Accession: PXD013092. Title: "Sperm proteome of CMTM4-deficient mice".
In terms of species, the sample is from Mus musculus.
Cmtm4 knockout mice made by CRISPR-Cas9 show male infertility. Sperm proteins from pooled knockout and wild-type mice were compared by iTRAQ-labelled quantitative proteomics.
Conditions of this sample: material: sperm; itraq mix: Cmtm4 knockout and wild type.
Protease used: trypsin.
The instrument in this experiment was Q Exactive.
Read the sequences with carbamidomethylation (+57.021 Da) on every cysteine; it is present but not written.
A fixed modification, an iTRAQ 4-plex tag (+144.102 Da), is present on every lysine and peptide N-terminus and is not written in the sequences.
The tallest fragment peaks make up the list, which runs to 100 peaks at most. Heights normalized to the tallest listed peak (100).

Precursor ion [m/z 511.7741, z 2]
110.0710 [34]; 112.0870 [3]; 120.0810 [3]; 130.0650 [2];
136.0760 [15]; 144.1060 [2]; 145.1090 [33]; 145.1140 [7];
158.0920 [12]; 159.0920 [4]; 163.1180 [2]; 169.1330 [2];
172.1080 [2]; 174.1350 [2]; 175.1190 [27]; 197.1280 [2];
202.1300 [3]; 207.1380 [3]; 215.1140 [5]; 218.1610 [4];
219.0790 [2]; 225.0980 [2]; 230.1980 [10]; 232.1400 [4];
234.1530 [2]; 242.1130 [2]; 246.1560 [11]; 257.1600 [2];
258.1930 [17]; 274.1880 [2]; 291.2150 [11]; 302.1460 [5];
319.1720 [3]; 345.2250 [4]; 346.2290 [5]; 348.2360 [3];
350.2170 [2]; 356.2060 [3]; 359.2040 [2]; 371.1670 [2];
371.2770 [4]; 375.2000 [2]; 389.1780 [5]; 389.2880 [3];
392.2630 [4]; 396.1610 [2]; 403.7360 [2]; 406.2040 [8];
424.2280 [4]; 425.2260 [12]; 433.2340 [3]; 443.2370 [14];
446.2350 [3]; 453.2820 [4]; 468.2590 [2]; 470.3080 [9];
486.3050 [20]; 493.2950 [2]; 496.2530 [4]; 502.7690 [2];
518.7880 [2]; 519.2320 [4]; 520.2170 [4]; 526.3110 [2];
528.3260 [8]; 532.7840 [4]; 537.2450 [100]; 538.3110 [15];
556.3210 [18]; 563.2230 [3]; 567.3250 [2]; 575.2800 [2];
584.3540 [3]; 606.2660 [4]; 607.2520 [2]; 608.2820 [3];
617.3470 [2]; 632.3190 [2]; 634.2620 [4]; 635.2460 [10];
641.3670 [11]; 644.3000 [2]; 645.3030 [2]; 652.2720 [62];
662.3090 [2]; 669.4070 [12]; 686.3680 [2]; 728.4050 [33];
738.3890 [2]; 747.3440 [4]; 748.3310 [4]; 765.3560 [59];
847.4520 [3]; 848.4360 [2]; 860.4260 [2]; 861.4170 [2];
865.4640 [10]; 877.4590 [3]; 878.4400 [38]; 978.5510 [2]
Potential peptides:
* LLDMSSGR [near certain, 99%]
PTMs: only the fixed ones
Bond coverage: 7 of 7
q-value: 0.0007
Protein match: BLOC-2 complex member HPS6 (Hps6, Q8BLY7)
Species: Mus musculus
Marked peaks:
m/z 175.1190: y1
m/z 232.1400: y2
m/z 319.1720: y3
m/z 406.2040: y4
m/z 537.2450: y5
m/z 652.2720: y6
m/z 765.3560: y7
m/z 258.1930: b1
m/z 371.2770: b2
m/z 486.3050: b3
m/z 617.3470: b4
m/z 848.4360: b7
m/z 158.0920: y1-NH3
m/z 215.1140: y2-NH3
m/z 302.1460: y3-NH3
m/z 389.1780: y4-NH3
m/z 519.2320: y5-H2O
m/z 520.2170: y5-NH3
m/z 634.2620: y6-H2O
m/z 635.2460: y6-NH3
m/z 747.3440: y7-H2O
m/z 748.3310: y7-NH3
m/z 686.3680: b5-H2O
m/z 230.1980: a1
m/z 502.7690: parent-H2O^2
m/z 219.0790: int(MS)
m/z 112.0870: R-NH3 immonium
m/z 145.1090: tag ion